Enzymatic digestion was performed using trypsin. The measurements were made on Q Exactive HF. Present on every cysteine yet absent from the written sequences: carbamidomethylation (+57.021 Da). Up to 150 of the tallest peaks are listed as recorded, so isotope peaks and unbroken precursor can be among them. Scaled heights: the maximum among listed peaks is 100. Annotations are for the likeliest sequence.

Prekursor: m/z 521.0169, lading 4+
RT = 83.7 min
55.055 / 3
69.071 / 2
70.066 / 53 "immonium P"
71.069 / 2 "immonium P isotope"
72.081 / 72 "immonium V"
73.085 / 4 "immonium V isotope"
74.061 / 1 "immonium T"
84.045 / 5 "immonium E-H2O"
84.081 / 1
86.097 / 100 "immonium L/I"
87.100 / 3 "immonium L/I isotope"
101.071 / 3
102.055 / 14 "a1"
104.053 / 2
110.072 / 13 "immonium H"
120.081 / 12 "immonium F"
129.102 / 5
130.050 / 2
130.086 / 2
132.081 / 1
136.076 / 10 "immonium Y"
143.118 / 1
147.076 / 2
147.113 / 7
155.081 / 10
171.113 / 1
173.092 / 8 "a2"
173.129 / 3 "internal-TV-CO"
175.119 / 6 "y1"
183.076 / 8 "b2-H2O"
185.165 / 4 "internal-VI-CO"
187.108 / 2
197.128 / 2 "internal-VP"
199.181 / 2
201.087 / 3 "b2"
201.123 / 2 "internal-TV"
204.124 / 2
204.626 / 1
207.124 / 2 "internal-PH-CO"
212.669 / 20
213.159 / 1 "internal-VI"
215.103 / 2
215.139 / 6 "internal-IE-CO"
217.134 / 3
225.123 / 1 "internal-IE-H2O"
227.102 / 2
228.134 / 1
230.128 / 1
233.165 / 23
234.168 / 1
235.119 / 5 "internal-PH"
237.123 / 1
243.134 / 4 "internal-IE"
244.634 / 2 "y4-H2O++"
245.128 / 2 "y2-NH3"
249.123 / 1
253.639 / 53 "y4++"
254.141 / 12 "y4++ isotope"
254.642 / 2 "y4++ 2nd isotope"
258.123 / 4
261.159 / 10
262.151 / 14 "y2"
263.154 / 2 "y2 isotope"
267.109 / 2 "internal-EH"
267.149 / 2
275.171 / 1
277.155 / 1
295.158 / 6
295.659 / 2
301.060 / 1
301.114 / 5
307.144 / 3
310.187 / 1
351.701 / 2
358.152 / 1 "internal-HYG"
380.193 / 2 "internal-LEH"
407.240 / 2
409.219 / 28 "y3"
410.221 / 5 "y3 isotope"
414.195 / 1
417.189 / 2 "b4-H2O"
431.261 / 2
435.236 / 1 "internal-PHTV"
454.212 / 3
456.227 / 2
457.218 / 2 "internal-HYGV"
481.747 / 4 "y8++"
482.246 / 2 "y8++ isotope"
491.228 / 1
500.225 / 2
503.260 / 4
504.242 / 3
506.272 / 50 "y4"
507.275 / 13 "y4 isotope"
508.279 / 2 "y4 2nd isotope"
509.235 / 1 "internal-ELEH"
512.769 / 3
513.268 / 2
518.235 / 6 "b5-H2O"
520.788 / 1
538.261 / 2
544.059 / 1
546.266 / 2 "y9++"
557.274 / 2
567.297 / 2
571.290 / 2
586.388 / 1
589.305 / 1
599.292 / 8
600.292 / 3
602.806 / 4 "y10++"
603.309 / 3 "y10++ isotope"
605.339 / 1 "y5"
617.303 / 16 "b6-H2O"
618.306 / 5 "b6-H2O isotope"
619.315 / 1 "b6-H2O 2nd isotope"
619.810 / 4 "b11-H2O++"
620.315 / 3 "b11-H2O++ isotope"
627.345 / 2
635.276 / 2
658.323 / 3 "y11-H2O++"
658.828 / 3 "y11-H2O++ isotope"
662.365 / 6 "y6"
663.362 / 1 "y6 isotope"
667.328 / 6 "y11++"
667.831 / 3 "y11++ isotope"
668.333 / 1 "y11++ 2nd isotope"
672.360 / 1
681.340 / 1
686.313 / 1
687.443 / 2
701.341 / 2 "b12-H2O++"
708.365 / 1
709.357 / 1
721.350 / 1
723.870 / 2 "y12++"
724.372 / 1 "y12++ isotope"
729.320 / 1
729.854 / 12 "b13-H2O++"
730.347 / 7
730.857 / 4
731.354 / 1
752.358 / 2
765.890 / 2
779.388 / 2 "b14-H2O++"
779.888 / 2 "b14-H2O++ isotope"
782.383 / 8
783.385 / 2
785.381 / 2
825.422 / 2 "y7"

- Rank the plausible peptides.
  {"EAPHTVIELEHYGVPFSR": "99%"}

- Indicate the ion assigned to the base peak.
  That peak, m/z 86.097, is immonium L/I: the immonium ion of leucine or isoleucine.